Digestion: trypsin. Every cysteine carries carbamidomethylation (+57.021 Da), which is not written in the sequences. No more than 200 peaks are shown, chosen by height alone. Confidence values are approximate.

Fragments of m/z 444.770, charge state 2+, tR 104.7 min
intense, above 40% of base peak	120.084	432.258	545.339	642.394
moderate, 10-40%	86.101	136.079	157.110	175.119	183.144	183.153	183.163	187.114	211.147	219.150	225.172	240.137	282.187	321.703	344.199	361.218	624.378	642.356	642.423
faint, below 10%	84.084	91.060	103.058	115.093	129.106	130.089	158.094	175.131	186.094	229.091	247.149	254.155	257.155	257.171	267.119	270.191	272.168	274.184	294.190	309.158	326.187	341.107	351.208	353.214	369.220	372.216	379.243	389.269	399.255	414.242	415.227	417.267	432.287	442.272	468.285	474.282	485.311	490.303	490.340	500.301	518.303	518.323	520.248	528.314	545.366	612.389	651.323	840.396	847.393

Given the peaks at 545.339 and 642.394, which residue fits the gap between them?
Subtraction gives 97.055, which matches the residue mass of proline (P) (97.053).

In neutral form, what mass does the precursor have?
887.525 Da, where the mass equals 2 times (m/z − 1.00728).

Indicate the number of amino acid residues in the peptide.
Its length is 8 residues.

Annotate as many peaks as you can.
157.11 (y1-H2O), 158.09 (y1-NH3), 175.12 (y1), 219.15 (a2), 247.15 (b2), 274.18 (y2), 321.70 (y6++), 326.19 (b3-H2O), 344.20 (b3), 361.22 (y3), 414.24 (y4-H2O), 415.23 (y4-NH3), 432.26 (y4), 468.29 (internal PLASV), 528.31 (b5), 545.34 (y5), 624.38 (y6-H2O), 642.39 (y6)

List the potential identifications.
{"FVPLASVR": "almost certain"}

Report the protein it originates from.
Aspartate-semialdehyde dehydrogenase (asd, A0AB36S3L8, Helicobacter pylori), residues 33 to 40.

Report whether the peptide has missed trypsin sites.
Zero.